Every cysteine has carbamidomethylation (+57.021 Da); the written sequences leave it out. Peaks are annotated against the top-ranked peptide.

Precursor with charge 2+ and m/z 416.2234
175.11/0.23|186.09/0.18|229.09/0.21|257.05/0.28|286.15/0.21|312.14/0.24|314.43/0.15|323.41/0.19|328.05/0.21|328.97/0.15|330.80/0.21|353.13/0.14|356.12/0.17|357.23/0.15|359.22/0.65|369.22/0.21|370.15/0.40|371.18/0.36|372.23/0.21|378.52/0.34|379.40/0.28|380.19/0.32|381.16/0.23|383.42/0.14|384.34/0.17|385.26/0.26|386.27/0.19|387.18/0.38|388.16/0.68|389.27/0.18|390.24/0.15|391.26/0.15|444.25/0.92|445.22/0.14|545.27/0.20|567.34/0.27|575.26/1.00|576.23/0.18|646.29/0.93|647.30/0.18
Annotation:
y4 444.25
y5 +M 575.26
y6 +A 646.29
y7^2 +A 359.22
b3 +GGA 186.09
b4 +A 257.05
b5-18 370.15
a4 229.09
b5 or y8^2 388.16
y4+i 445.22
y5+i 576.23
y6+i 647.30
Call: GGAAMPISK (0.99)
Chemical formula: C35H62N10O11S
Calculated monoisotopic mass: 830.4320 Da
Precursor error: +0.3 ppm
Cleavages seen: 4 of 8
From protein: T-complex protein 1 subunit eta (TCDM_00106, V5C2S4)
Residues the ladder does not order: P6-K9

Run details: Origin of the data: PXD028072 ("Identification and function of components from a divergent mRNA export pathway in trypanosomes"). The sample originates from Trypanosoma cruzi Dm28c. The sample: strain: Dm28c; genotype: wild type. The digest was prepared with trypsin. Data were collected on LTQ Orbitrap XL ETD. Fragment m/z values are accurate only to about 0.5.